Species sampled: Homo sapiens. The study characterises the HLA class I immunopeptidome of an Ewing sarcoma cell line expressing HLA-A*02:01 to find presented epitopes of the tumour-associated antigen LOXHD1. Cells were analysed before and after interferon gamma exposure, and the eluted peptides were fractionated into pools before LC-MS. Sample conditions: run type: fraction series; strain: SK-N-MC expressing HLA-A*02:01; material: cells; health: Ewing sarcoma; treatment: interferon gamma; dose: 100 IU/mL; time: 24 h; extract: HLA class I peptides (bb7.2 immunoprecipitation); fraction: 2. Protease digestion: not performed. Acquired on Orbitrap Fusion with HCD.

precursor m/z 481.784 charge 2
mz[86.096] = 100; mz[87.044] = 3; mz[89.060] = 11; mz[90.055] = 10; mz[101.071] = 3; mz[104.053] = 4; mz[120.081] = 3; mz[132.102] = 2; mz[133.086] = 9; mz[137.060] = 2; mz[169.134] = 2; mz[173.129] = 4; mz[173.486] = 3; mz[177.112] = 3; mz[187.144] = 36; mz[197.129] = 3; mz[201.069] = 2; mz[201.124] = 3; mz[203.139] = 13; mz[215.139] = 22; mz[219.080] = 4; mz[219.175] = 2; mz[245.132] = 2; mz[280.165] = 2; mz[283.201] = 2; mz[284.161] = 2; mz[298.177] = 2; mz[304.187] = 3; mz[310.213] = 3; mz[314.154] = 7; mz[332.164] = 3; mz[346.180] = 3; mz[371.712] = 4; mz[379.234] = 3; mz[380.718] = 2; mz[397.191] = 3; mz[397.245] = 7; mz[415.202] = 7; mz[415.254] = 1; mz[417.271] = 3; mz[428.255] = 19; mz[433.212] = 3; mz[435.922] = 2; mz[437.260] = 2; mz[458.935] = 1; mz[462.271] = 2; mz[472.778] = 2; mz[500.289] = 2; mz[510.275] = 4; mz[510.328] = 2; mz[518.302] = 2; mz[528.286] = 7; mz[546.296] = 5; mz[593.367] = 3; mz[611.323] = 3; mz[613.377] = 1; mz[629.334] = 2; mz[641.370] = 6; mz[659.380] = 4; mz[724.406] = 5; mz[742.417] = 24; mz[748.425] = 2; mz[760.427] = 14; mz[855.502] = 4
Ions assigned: y(1) at 90.055, y(2) at 203.139, y(3) at 304.187, y(4) at 417.271, y(7) at 748.425, b(2) at 215.139, b(3) at 346.180, b(4) at 433.212, b(5) at 546.296, b(6) at 659.380, b(7) at 760.427, b(2)-H2O at 197.129, b(4)-H2O at 415.202, b(5)-H2O at 528.286, b(6)-H2O at 641.370, b(7)-H2O at 742.417, b(8)-H2O at 855.502, a(2) at 187.144, a(5) at 518.302, parent-H2O++ at 472.778, SI-CO internal at 173.129, MS-H2O internal at 201.069, SI internal at 201.124, MS internal at 219.080, LM internal at 245.132, LMS-H2O internal at 314.154, LMS internal at 332.164, SILT internal at 415.254, immonium L/I at 86.096, immonium M at 104.053
Peptide matches:
#1 TLMSILTIA - very high
Elemental formula: C43H79N9O13S
Calculated monoisotopic mass: 961.5518 Da
Cleavages seen: 7 of 8
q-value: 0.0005
From protein: Antigen peptide transporter 1 (TAP1, Q03518)
Species: Homo sapiens